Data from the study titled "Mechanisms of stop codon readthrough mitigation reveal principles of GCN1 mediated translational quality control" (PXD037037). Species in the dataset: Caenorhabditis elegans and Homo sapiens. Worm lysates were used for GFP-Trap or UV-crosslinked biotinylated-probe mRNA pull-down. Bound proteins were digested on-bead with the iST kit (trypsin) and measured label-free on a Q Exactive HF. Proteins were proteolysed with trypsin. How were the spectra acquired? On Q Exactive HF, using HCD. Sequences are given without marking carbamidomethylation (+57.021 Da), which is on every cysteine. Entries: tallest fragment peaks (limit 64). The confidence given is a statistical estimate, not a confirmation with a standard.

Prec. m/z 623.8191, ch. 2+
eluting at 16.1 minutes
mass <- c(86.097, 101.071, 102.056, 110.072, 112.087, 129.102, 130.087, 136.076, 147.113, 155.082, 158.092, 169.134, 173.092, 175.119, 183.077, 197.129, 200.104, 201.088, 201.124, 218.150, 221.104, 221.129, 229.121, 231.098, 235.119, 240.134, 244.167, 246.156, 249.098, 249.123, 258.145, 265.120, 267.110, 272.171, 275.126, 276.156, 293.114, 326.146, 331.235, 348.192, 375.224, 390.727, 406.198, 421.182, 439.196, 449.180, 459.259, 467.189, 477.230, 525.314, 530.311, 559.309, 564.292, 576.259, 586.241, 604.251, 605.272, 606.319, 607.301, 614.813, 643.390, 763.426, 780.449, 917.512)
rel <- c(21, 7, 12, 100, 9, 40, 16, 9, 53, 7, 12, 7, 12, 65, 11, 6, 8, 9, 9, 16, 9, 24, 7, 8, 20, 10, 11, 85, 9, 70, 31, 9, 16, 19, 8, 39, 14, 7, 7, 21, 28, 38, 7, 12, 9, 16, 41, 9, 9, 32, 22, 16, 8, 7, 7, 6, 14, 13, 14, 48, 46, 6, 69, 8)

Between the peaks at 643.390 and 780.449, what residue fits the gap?
The gap comes to 137.059. The residue that fits is histidine (H), residue mass 137.059.

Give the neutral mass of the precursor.
1245.624 Da [(m/z − 1.00728) × 2].

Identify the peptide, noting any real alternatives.
1. EAEHHLNQIR 0.99

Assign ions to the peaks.
110.072 is imm. H; 780.449 is y6; 175.119 is y1; 614.813 is p-H2O^2+; 643.390 is y5; 459.259 is y7^2+; 390.727 is y6^2+; 530.311 is y4; 86.097 is imm. L/I; 449.180 is b4-H2O; 267.110 is internal EH; 173.092 is a2; 158.092 is y1-NH3; 102.056 is a1; 183.077 is b2-H2O; 112.087 is imm. R-NH3; 249.098 is internal EH-H2O; 201.088 is b2; 467.189 is b4; 439.196 is a4; 917.512 is y7; 275.126 is internal HH; 101.071 is imm. Q; 586.241 is b5-H2O; 763.426 is y6-NH3; 604.251 is b5

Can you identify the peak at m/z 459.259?
m/z 459.259 is labelled y7^2+, which refers to the last 7 residues (HHLNQIR), charge 2+.

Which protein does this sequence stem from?
BRO1 domain-containing protein (ego-2, H8ESG1, Caenorhabditis elegans), residues 735 to 744.

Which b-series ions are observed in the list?
b2, b4 and b5.

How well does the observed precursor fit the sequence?
Error in ppm: +1.8 (calculated m/z 623.8180).